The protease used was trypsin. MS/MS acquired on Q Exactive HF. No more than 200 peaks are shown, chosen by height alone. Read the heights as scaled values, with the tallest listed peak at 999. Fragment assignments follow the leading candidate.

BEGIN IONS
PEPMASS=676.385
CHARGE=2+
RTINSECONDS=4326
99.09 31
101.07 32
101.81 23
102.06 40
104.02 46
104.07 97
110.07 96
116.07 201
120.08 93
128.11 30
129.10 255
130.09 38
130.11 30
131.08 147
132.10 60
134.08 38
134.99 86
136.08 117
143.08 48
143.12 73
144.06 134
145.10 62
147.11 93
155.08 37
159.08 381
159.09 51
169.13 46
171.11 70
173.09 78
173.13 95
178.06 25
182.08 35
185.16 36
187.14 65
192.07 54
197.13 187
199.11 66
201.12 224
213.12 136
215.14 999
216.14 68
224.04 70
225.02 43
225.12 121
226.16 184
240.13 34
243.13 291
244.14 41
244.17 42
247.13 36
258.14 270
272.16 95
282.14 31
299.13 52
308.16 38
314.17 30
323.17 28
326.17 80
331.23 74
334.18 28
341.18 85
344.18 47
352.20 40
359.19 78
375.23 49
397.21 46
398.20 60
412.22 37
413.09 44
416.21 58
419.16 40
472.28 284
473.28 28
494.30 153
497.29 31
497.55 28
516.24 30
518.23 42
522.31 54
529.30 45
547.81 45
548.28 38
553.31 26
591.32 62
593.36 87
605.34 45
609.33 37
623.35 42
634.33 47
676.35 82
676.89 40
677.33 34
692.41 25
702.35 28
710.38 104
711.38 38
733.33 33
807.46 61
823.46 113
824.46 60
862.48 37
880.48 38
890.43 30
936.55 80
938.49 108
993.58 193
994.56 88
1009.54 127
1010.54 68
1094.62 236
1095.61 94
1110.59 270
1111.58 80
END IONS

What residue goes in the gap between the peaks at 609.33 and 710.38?
The gap amounts to 101.05; the matching residue is threonine (T) at residue mass 101.05.

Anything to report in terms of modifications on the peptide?
No modification to report.

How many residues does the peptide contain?
Residues: 13.

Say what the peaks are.
132.10 y1; 247.13 y2; 375.23 y3; 472.28 y4; 609.33 y5; 710.38 y6; 823.46 y7; 936.55 y8; 993.58 y9; 497.29 y9 2+; 1094.62 y10; 547.81 y10 2+; 159.08 b2; 258.14 b3; 359.19 b4; 416.21 b5; 529.30 b6; 880.48 b9; 553.31 b11 2+; 591.32 y5-H2O; 240.13 b3-H2O; 341.18 b4-H2O; 398.20 b5-H2O; 862.48 b9-H2O; 131.08 a2; 272.16 AVT internal; 352.20 ITH internal; 110.07 imm(H); 711.38 y6 isotope; 824.46 y7 isotope; 1095.61 y10 isotope

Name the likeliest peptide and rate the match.
SAVTGIITHPKDI
Chance of being right: 99%
Not ruled out: n/a

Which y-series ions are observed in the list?
y1, y2, y3, y4, y5, y6, y7, y8, y9 and y10.

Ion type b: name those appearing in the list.
b2, b3, b4, b5, b6, b9 and b11.